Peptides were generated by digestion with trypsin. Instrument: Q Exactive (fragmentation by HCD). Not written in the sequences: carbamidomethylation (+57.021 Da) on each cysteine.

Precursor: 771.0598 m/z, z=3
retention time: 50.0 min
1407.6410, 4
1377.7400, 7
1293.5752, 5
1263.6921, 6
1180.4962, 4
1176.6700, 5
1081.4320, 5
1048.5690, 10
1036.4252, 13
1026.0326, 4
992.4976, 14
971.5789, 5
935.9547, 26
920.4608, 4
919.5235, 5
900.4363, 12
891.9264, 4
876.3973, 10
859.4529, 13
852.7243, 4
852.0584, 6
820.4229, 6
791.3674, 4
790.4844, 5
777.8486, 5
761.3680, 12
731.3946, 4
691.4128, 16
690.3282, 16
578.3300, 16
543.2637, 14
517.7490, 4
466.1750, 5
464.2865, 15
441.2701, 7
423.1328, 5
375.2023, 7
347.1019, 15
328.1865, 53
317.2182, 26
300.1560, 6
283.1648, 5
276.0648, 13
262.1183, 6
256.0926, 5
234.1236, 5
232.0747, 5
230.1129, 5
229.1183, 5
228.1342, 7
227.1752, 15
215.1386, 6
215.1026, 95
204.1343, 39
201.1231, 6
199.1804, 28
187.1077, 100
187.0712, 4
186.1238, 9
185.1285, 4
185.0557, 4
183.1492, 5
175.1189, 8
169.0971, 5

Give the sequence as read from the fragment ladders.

Precursor m/z 771.0598, charge 3+, neutral mass 2310.158 Da.

Series: y; read from: C-terminus; start: water plus a proton (19.018):
y2 204.1343: +185.1165 = possibly G + K (order not shown)
y3 317.2182: +113.0839 = L/I
y4 464.2865: +147.0683 = F
y5 578.3300: +114.0435 = N
y6 691.4128: +113.0828 = L/I
y7 790.4844: +99.0716 = V
y8 919.5235: +129.0391 = E
y9 1048.5690: +129.0455 = E
y10 1176.6700: +128.1010 = K
y11 1263.6921: +87.0221 = S
y12 1377.7400: +114.0479 = N
Delta mass, final y ion to intact peptide (MH+): 933.42 = a gap, not read here

b series, reading in from the N-terminus, initial value a proton (1.007):
b2 215.1026: +214.0953 = possibly D + V (order not shown)
b3 328.1865: +113.0839 = L/I
b4 441.2701: +113.0836 = L/I

Across the two ladders, b 441.2701 to the complement of y 1377.7400: 493.16 = a gap, not read here

The steps fix [gap 214.0953]LL[gap 493.16]NSKEEVLNFL[gap 185.1165], where a mass stands for residues that they leave open. Each L may be isoleucine.

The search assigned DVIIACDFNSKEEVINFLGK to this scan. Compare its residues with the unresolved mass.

214.0953 Da is DV, whose residues add up to 214.095.
493.16 Da is AC[Carbamidomethyl]DF, whose residues add up to 493.163.
185.1165 Da is GK, whose residues add up to 185.116.
Calculated mass 2310.157 Da; observed 2310.158 Da.

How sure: very high, 99%
Fragment matches: y2 = 204.1343, y3 = 317.2182, y4 = 464.2865, y5 = 578.3300, y6 = 691.4128, y7 = 790.4844, y8 = 919.5235, y9 = 1048.5690, y10 = 1176.6700, y11 = 1263.6921, y12 = 1377.7400, y14(2+) = 820.4229, y15(2+) = 900.4363, y16(2+) = 935.9547, y17(2+) = 992.4976, b2 = 215.1026, b3 = 328.1865, b4 = 441.2701, y2-18 = 186.1238, y15-17(2+) = 891.9264, a2 = 187.1077, internal IA = 185.1285, internal II-28 = 199.1804, internal EV-28 = 201.1231, internal II = 227.1752, internal IN = 228.1342, internal EV = 229.1183, internal AC = 232.0747, internal FN-28 = 234.1236, internal FN = 262.1183, internal CD = 276.0648, internal ACD = 347.1019, internal INF = 375.2023, internal CDF = 423.1328